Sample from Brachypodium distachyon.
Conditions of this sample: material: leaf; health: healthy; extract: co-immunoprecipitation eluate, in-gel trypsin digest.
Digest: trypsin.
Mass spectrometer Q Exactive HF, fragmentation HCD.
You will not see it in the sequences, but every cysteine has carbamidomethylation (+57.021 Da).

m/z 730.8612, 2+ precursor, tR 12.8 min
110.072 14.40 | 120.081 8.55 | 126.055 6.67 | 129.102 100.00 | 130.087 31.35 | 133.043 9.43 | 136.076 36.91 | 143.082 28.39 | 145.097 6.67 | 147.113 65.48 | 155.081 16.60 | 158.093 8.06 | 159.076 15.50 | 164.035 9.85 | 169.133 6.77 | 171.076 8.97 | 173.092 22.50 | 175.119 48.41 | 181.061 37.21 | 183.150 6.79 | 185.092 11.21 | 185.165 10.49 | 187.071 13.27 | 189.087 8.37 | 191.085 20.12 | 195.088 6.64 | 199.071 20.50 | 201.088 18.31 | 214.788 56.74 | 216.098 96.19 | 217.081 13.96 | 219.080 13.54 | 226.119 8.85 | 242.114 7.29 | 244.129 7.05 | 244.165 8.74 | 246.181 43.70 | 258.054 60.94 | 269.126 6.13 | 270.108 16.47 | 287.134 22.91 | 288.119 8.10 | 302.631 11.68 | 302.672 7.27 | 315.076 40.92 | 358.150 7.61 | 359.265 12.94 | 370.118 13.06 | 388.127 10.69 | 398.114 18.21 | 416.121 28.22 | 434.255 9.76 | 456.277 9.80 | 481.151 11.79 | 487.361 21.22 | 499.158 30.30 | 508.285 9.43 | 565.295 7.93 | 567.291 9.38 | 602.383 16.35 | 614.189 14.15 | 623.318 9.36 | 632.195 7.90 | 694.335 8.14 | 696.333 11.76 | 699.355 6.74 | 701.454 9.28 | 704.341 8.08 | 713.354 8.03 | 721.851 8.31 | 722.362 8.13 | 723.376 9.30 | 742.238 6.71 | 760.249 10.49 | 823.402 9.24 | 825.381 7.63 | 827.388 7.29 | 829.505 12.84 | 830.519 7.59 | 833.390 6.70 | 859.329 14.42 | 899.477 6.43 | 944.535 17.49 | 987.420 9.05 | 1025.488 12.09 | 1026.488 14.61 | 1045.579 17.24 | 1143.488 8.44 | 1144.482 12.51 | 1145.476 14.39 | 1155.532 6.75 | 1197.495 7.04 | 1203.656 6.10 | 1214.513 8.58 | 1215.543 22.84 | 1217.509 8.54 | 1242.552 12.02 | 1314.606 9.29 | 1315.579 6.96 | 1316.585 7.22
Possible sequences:
1. CN(-17.03)GTTDQVDKIVK [90%]
PTMs: ammonia loss on N2
Formula: C60H101N17O23S
Backbone bonds with an ion: 11 of 12
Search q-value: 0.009
Organism: Brachypodium distachyon
Residues the ladder does not order: C1-N2
Labelled peaks:
- 147.113: y1
- 246.181: y2
- 359.265: y3
- 487.361: y4
- 602.383: y5
- 701.454: y6
- 829.505: y7
- 944.535: y8
- 1045.579: y9
- 1203.656: y11
- 258.054: b2
- 315.076: b3
- 416.121: b4
- 632.195: b6
- 760.249: b7
- 859.329: b8
- 1215.543: b11
- 1314.606: b12
- 129.102: y1-H2O
- 130.087: y1-NH3
- 398.114: b4-H2O
- 499.158: b5-H2O
- 614.189: b6-H2O
- 742.238: b7-H2O
- 133.043: a1
- 388.127: a4
- 721.851: precursor-H2O²⁺